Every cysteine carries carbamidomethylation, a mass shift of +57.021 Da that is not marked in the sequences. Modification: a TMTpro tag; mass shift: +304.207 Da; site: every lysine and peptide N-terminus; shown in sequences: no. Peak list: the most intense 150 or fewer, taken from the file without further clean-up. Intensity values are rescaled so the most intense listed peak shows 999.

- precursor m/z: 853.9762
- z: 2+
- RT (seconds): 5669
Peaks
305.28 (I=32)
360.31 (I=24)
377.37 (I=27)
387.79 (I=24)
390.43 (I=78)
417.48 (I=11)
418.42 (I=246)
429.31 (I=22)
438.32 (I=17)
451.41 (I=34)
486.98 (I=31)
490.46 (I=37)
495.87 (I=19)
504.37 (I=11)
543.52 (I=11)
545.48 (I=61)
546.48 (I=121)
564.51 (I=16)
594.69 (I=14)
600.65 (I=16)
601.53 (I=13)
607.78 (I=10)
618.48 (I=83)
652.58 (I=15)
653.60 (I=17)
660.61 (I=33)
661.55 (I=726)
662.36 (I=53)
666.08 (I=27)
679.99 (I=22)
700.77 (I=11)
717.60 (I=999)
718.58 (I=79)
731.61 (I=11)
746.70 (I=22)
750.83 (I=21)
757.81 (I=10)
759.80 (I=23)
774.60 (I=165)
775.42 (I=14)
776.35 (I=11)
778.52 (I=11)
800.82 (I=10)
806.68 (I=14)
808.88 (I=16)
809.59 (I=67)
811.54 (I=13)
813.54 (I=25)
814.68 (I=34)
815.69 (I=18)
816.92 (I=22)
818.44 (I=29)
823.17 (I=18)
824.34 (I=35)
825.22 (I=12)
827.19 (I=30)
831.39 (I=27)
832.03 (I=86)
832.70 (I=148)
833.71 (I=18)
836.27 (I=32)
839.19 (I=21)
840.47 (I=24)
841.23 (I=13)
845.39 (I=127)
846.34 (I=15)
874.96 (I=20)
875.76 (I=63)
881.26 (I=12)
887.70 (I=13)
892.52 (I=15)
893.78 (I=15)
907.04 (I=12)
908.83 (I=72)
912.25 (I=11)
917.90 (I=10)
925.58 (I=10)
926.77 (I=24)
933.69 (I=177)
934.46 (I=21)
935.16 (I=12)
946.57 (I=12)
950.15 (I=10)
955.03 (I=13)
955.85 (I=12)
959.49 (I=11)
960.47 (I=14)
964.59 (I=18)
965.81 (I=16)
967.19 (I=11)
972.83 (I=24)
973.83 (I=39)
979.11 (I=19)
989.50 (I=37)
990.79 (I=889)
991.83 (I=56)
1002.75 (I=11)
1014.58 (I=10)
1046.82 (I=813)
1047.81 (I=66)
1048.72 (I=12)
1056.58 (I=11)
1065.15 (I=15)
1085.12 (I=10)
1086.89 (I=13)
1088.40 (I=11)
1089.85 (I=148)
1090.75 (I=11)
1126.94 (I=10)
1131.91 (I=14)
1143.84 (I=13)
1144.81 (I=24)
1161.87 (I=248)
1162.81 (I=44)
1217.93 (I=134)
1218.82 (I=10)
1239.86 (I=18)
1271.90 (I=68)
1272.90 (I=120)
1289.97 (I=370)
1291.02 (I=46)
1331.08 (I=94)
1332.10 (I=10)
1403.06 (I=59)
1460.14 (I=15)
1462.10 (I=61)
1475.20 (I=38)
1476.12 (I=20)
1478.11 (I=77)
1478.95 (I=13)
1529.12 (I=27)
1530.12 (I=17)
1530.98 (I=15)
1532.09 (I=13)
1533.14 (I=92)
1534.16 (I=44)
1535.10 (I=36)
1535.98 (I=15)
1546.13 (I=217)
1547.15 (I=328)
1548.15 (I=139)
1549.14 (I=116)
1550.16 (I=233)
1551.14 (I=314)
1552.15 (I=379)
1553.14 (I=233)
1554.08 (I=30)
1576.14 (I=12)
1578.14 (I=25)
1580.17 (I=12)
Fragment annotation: 360.31 is y(3)-NH3, 377.37 is y(3), 418.42 is b(1), 490.46 is y(4), 546.48 is b(2), 618.48 is y(5), 661.55 is b(3), 662.36 is b(3) iso1, 717.60 is y(6), 718.58 is y(6) iso1, 746.70 is a(4), 774.60 is b(4), 775.42 is b(4) iso1, 814.68 is y(7)-H2O, 832.70 is y(7), 833.71 is y(7) iso1, 845.39 is precursor-H2O++, 875.76 is b(5), 933.69 is y(8), 972.83 is b(6)-H2O, 973.83 is b(6)-NH3, 990.79 is b(6), 991.83 is b(6) iso1, 1046.82 is y(9), 1047.81 is y(9) iso1, 1089.85 is b(7), 1090.75 is b(7) iso1, 1144.81 is y(10)-NH3, 1161.87 is y(10), 1162.81 is y(10) iso1, 1217.93 is b(8), 1218.82 is b(8) iso1, 1271.90 is y(11)-H2O, 1272.90 is y(11)-NH3, 1289.97 is y(11), 1291.02 is y(11) iso1, 1331.08 is b(9), 1332.10 is b(9) iso1, 1462.10 is b(10), 1533.14 is b(11), 1534.16 is b(11) iso1
Call: LQDLTDVQIMAR (prob. 99%)
Chemical formula: C67[13C]7H128N18[15N]2O23S
Intensity explained: 62%
Cleavages seen: 11 of 11
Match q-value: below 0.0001
Protein match: SLAIN motif-containing protein 1 (SLAIN1, Q8ND83)
Taxon: Homo sapiens
Observed mass: 1705.938 Da

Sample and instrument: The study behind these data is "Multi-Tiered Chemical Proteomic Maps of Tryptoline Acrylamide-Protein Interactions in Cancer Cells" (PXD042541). The specimen is from Homo sapiens. Sample conditions: strain: Ramos; material: cells. Digestion: trypsin. Precursor fragmentation: CID. Low-resolution MS/MS; allow 0.5 m/z on fragment masses.